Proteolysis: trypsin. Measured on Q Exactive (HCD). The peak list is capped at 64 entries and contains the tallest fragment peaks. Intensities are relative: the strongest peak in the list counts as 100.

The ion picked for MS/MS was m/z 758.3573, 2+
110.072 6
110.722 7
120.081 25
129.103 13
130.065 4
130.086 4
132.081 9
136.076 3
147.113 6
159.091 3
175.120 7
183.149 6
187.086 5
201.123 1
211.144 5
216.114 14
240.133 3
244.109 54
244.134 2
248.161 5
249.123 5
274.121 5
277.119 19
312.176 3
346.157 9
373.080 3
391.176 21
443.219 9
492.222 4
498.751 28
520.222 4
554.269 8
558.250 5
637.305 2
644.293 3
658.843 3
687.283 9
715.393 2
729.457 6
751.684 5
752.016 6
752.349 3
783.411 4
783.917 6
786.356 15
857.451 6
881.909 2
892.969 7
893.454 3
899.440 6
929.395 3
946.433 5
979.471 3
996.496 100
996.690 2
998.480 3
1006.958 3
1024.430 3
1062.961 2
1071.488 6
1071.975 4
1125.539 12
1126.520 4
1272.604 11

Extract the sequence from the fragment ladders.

The 2+ precursor ion, m/z 758.3573, has neutral mass 1514.700 Da.

Beginning at water plus a proton (19.018), read the y ions from the C-terminus:
y1 175.120: +156.102 = R
y2 312.176: +137.056 = H
y3 443.219: +131.043 = M
y4 558.250: +115.031 = D
y5 687.283: +129.033 = E
y6 786.356: +99.073 = V
y7 899.440: +113.084 = L/I
y8 996.496: +97.056 = P
y9 1125.539: +129.043 = E
y10 1272.604: +147.065 = F
What is left from the last y ion to MH+: 243.10 = a mass that would fit D + K, or D + Q, or E + N, or G + W

The b ladder begins at 1.007 (a proton) and is read from the N-terminus:
b2 244.109: +243.102 = a mass that would fit D + Q, or E + N, or G + W
b3 391.176: +147.067 = F
b4 520.222: +129.046 = E

From these steps alone: [gap 243.102]FEPLVEDMHR. I and L are not distinguished.

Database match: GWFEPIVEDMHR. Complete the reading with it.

243.102: GW, 243.101 by calculation
The whole peptide comes to 1514.698 Da, against 1514.700 measured.

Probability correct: 0.99
Fragment annotation: y8 = 996.496, b2 = 244.109, y8 2+ = 498.751, immonium F = 120.081, b3 = 391.176, int(FE) = 277.119, y6 = 786.356, a2 = 216.114, y9 = 1125.539, y10 = 1272.604, y5 = 687.283, y3 = 443.219, y9-H2O 2+ = 554.269, y1 = 175.120, int(PI-CO) = 183.149, y7 = 899.440, immonium H = 110.072, y4 = 558.250, int(FE-CO) = 249.123, int(PI) = 211.144, a4 = 492.222, b4 = 520.222, immonium W = 159.091, y8-NH3 = 979.471, y2 = 312.176